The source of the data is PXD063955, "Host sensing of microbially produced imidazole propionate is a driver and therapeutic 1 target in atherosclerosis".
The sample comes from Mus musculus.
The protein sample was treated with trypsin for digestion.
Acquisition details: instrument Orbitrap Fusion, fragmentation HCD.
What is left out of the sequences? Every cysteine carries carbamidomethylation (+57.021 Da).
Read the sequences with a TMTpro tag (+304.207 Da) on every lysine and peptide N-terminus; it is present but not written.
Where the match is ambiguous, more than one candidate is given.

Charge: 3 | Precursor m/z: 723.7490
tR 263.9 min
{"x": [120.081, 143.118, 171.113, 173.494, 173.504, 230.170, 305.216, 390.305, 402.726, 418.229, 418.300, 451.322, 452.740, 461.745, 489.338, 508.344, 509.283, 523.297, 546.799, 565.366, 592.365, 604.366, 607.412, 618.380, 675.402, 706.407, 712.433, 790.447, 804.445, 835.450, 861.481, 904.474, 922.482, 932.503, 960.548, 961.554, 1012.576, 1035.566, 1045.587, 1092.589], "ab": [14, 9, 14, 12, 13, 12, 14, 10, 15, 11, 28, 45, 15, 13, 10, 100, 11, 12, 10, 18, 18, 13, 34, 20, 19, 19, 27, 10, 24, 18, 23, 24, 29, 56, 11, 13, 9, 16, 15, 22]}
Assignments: 451.322 y1 +K | 508.344 y2 +G | 607.412 y3 +V | 592.365 b3 +SSL | 706.407 b4 +N | 835.450 b5 +E | 922.482 b6 +S | 1035.566 b7 +L | 1092.589 b8 +G | 904.474 b6-H2O | 143.118 int LG-CO | 171.113 int LG | 305.216 intact tag
Interpretation: SSLNESLGLEDLVGK (99%)
Bond coverage: 9 of 14
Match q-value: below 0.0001
Source protein: Sperm-associated antigen 5 (Spag5, Q7TME2)
Protein's organism: Mus musculus
Probably mixed in: LGEWAVVTGGTDGIGK (3+, m/z 723.41): 604.366 b3 | 790.447 b4 | 861.481 b5 | 960.548 b6